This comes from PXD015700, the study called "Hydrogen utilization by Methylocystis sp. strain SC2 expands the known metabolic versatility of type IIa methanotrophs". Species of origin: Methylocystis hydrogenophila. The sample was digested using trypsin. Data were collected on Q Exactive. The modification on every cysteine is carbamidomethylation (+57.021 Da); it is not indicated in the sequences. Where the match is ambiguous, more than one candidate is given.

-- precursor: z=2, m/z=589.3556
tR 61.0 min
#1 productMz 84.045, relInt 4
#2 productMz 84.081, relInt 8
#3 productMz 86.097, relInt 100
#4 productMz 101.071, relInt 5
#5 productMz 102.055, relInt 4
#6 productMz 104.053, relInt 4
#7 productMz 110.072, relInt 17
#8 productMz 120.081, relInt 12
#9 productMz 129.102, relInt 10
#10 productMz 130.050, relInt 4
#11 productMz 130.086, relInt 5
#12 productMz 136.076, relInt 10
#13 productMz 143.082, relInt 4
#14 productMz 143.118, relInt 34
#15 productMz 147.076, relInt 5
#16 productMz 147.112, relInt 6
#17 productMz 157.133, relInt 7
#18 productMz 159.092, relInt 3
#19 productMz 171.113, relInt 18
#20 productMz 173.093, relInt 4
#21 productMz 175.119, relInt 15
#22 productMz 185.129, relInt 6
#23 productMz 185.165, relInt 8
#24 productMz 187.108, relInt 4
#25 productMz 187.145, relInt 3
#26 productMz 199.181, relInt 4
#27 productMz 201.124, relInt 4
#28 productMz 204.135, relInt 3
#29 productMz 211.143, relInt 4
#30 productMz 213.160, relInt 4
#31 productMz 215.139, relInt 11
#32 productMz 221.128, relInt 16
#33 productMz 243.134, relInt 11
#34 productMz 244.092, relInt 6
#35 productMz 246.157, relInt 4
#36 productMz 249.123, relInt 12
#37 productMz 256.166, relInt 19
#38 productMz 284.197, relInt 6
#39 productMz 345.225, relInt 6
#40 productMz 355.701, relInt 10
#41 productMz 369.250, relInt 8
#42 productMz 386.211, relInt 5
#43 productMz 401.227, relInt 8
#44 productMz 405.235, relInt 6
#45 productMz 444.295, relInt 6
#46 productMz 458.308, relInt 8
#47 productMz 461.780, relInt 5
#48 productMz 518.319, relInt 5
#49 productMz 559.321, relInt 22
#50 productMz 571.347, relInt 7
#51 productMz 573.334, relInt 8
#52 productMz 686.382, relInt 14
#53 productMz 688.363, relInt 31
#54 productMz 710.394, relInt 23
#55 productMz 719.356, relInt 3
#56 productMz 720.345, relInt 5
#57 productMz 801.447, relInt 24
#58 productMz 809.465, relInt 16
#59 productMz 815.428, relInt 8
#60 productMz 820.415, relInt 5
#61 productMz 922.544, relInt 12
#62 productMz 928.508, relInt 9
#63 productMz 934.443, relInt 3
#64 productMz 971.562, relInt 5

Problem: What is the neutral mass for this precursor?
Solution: It comes to 1176.697 Da, via (m/z − 1.00728) × 2.

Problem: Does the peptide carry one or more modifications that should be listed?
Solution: No.

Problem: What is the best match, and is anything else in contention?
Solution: AAILVHDIGLR
Assignment confidence: 99%

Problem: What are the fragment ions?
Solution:
m/z 175.119: y1
m/z 345.225: y3
m/z 458.308: y4
m/z 573.334: y5
m/z 710.394: y6
m/z 355.701: y6^2
m/z 809.465: y7
m/z 405.235: y7^2
m/z 922.544: y8
m/z 461.780: y8^2
m/z 518.319: y9^2
m/z 143.082: b2
m/z 256.166: b3
m/z 369.250: b4
m/z 284.197: int IGL
m/z 86.097: imm. L/I
m/z 110.072: imm. H

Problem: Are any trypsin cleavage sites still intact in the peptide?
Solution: Zero.

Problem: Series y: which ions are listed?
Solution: y1, y3, y4, y5, y6, y7, y8 and y9.

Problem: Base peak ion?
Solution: That's imm. L/I at m/z 86.097, in other words the immonium ion of leucine or isoleucine.